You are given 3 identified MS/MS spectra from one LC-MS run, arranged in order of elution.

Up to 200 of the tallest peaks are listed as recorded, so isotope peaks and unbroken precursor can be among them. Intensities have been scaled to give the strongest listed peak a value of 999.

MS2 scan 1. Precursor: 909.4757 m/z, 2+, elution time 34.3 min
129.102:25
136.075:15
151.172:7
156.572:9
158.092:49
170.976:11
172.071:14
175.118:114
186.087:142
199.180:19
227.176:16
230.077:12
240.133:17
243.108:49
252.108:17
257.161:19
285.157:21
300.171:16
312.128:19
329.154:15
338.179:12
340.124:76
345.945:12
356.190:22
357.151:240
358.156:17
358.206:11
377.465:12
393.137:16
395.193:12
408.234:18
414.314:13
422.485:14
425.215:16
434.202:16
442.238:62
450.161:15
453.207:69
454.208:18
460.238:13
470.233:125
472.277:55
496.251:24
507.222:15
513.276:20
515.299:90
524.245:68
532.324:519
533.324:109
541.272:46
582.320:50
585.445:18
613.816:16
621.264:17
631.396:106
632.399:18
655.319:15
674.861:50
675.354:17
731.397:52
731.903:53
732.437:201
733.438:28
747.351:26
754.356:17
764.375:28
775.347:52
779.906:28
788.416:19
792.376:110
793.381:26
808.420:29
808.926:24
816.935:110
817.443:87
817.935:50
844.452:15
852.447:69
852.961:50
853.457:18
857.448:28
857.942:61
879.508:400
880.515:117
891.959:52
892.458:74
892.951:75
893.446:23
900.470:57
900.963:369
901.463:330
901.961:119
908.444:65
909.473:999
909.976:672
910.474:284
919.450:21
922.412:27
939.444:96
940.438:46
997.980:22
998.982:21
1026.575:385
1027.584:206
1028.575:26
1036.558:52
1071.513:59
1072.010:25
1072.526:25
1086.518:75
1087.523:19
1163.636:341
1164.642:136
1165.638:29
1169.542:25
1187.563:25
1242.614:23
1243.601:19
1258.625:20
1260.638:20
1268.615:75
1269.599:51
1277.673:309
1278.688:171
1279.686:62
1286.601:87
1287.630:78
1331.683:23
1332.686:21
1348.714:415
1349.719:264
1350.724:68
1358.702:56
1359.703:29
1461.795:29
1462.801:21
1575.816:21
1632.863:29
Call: NAGNIANHFFTVPFLR (99%)
Intensity explained: 82%
Fragment matches: prec^2 (909.473), prec^2 isotope (909.976), y4 (532.324), y11 (1348.714), y7 (879.508), y8 (1026.575), prec-NH3^2 (900.963), y9 (1163.636), prec-NH3^2 isotope (901.463), y10 (1277.673), prec^2 2nd isotope (910.474), y11 isotope (1349.719), b4 (357.151), y8 isotope (1027.584), y6 (732.437), b2 (186.087), y9 isotope (1164.642), b5 (470.233), prec-NH3^2 2nd isotope (901.961), y7 isotope (880.515), y1 (175.118), b8 (792.376), y14^2 (816.935), y4 isotope (533.324), y5 (631.396), b9 (939.444), y4-NH3 (515.299), y14^2 isotope (817.443), b4-NH3 (340.124), b12-H2O (1268.615), b10 (1086.518), y15^2 (852.447), b5-NH3 (453.207), y11 2nd isotope (1350.724), b6-NH3 (524.245), a5 (442.238), prec-H2O^2 (900.470), y12^2 isotope (731.903), b8-NH3 (775.347), y12^2 (731.397), b12-NH3 (1269.599), y9^2 (582.320), y11^2 (674.861), b3 (243.108), a2 (158.092), b6 (541.272), y14-NH3^2 (808.420), y14 (1632.863), y9 2nd isotope (1165.638), y12 (1461.795), y6 isotope (733.438), y13-NH3^2 (779.906), a8 (764.375), b9-NH3 (922.412), b8 isotope (793.381), b11-H2O (1169.542), b11 (1187.563), y14-NH3^2 isotope (808.926), y11-NH3 (1331.683), internal-AGNI (356.190), y12 isotope (1462.801), y11-NH3 isotope (1332.686), internal-GNI (285.157), a6 (513.276), y10-NH3 (1260.638), y13^2 (788.416), b10 isotope (1087.523), b5-NH3 isotope (454.208), y5 isotope (632.399), b4 isotope (358.156), internal-NH (252.108), a4 (329.154), b7 (655.319), internal-GN (172.071)

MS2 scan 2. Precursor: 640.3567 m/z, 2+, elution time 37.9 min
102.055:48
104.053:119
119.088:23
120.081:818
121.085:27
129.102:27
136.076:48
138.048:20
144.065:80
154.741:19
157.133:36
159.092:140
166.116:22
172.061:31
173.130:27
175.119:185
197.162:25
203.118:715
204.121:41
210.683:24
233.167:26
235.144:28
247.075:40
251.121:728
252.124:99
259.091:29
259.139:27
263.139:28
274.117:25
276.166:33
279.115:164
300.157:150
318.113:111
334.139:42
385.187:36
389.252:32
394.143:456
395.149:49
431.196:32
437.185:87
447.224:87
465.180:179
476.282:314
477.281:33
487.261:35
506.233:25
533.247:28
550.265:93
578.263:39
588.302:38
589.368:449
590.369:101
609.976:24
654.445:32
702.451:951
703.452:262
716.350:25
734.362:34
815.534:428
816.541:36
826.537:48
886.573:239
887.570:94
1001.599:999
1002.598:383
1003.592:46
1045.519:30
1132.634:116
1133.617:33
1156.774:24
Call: FMDAILLSLTR (99%)
Intensity explained: 79%
Fragment matches: y9 (1001.599), y6 (702.451), immonium F (120.081), a2 (251.121), b3 (394.143), y5 (589.368), y7 (815.534), y9 isotope (1002.598), y4 (476.282), y6 isotope (703.452), y8 (886.573), y1 (175.119), b4 (465.180), b2 (279.115), internal-DAI (300.157), immonium M (104.053), y10 (1132.634), internal-MDA (318.113), y5 isotope (590.369), a2 isotope (252.124), y8 isotope (887.570), a5 (550.265), a4 (437.185), b3 isotope (395.149), internal-MD (247.075), b5 (578.263), y7 isotope (816.541), y2 (276.166), y4 isotope (477.281), internal-MDAI (431.196), y3 (389.252), y2-NH3 (259.139), immonium F isotope (121.085)

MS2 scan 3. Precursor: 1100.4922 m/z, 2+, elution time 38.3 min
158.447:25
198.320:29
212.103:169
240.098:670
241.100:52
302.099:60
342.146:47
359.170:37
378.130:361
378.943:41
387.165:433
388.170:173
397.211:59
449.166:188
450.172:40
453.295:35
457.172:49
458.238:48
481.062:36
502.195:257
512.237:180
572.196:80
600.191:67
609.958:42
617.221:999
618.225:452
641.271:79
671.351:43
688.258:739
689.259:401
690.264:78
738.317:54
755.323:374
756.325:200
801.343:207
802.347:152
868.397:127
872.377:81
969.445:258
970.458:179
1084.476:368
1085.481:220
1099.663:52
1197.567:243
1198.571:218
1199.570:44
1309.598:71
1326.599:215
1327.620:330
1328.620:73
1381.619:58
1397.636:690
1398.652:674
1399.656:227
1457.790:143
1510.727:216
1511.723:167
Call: [+42.0106]-QAFDDAIAELDTLNEDSYK (90%)
Intensity explained: 45%
Fragment matches: y12 (1397.636), y12 isotope (1398.652), y6 (755.323), y9 (1084.476), internal-FDD (378.130), y8 (969.445), y10 (1197.567), y12 2nd isotope (1399.656), y9 isotope (1085.481), y10 isotope (1198.571), y13 (1510.727), y11 (1326.599), y6 isotope (756.325), internal-AFDD (449.166), y4 (512.237), y13 isotope (1511.723), y7 (868.397), y5 (641.271), y11-NH3 (1309.598), internal-DDA (302.099), y3 (397.211), y10 2nd isotope (1199.570), internal-AFDD isotope (450.172)

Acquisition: Taxonomy: Homo sapiens. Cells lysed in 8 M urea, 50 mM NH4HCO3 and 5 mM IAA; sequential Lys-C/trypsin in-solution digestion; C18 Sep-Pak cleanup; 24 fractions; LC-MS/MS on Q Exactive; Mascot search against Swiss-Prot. Fragmented using HCD.